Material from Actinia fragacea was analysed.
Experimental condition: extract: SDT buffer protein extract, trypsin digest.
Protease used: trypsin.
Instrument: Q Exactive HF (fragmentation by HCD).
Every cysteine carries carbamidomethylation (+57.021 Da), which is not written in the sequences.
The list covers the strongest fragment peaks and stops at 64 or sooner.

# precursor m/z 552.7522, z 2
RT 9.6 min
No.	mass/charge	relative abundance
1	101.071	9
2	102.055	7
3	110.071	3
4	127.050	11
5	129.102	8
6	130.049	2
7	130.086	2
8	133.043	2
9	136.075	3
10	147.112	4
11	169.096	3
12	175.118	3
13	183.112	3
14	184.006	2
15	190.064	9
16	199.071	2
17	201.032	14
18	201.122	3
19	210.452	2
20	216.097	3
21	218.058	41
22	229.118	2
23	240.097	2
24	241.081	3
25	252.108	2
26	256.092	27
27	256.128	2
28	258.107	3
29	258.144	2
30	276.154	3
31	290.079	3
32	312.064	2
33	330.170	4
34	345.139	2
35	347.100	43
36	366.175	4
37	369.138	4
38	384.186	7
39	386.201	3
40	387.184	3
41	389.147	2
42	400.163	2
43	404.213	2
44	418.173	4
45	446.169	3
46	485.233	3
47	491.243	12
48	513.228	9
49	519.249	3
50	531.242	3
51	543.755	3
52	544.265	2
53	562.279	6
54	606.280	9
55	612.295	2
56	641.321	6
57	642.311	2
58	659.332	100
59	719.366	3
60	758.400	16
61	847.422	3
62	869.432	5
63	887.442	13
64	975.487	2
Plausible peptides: {"GCEVPASQEK": "high"}
Mods: only the fixed ones; Molecular formula: C44H73N13O18S; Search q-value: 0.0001; From protein: Peptidyl-glycine alpha-amidating monooxygenase B-like isoform X1 (LOC116290559, A0A6P8HEP5); Protein positions: 99-108; Neutral mass: 1103.490 Da; Termini: one end was not made by the enzyme
Labelled peaks: 101.071 Imm-Q, 102.055 Imm-E, 129.102 y1-H2O, 130.086 y1-NH3, 133.043 Imm-C(cam), 147.112 y1, 169.096 internal-PA, 190.064 a2, 201.122 internal-EV-CO, 216.097 internal-SQ, 218.058 b2, 229.118 internal-EV, 240.097 internal-QE-H2O, 256.128 internal-PAS, 258.107 internal-QE, 258.144 y2-H2O, 276.154 y2, 290.079 internal-CE, 330.170 y6++, 345.139 internal-SQE, 347.100 b3, 384.186 internal-PASQ, 386.201 y3-H2O, 387.184 y3-NH3, 389.147 internal-CEV, 404.213 y3, 418.173 a4, 446.169 b4, 491.243 y4, 513.228 internal-PASQE, 544.265 y5-H2O, 562.279 y5, 641.321 y6-H2O, 642.311 y6-NH3, 659.332 y6, 758.400 y7, 869.432 y8-H2O, 887.442 y8